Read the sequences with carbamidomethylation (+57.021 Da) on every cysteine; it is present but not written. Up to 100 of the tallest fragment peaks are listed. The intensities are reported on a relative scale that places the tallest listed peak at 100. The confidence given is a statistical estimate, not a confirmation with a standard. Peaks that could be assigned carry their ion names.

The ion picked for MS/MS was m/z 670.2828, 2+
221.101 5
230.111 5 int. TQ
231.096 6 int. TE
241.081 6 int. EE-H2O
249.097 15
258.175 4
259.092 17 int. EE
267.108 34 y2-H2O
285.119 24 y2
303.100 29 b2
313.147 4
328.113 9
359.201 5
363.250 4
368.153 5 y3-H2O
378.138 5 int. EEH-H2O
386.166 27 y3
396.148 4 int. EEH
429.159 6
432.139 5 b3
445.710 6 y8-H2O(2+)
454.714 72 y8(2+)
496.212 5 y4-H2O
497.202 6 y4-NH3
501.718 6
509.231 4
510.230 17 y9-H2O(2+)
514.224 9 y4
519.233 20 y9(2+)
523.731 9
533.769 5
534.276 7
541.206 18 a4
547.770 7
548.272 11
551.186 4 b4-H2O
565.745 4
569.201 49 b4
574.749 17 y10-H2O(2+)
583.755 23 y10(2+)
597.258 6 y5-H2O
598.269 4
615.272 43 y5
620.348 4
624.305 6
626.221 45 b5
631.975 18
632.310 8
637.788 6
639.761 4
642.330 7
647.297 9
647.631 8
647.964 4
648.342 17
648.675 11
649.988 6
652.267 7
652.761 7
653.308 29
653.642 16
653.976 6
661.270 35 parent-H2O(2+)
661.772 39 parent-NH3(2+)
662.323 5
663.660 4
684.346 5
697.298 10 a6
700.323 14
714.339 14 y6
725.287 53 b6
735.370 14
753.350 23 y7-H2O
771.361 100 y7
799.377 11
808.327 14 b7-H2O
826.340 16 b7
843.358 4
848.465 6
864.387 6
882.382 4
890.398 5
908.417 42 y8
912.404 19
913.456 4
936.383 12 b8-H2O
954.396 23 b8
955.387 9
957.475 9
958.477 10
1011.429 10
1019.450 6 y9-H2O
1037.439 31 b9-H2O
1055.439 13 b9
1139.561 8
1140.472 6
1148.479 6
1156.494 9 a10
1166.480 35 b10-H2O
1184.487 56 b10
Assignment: [Acetyl]-MEEHGVTQTEH
Est. probability: 99%
Alternative assignments: -
Mods: acetylation on the N-terminus
Elemental formula: C54H82N16O22S
Intensity explained: 70%
Cleavages seen: 10 of 10
Protein: Nuclear respiratory factor 1 (NRF1, Q16656)
Position in protein: 1-11

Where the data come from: Organism of origin: Homo sapiens. Sample conditions: strain: BT-474; material: cultured breast cancer cells; extract: full proteome, hydrophilic strong anion exchange fractionation; fraction: 19. Which fragmentation method? HCD.